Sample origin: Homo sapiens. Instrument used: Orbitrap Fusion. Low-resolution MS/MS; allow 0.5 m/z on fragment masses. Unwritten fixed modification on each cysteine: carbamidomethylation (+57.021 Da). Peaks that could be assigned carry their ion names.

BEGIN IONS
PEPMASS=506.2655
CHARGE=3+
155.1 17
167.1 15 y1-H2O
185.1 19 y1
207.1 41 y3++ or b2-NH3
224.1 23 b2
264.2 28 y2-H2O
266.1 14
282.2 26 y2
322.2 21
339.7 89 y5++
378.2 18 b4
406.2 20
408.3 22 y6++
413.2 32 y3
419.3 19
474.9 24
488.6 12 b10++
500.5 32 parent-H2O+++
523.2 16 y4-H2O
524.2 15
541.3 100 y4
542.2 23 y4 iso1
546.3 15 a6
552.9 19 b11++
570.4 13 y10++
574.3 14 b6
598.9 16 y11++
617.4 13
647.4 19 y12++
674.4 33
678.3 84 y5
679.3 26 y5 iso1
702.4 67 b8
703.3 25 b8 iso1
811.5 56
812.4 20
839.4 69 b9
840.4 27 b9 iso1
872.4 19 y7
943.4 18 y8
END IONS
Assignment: GR(+10.01)PGPVAGHHQMPR(+10.01)
Probability: 0.99
Modifications: a heavy SILAC label on R2 and a heavy SILAC label on R14 | Formula: C51[13C]12H101N17[15N]8O16S | Calculated mass: 1515.7744 Da | Error: +0.2 ppm | Share of listed intensity explained: 79% | Bonds covered: 11 of 13 | Protein: Protein transport protein Sec31A (SEC31A, O94979) | Protein positions: 812-825 | Observed mass: 1515.775 Da | Residues the ladder does not order: G1-R2, P5-V6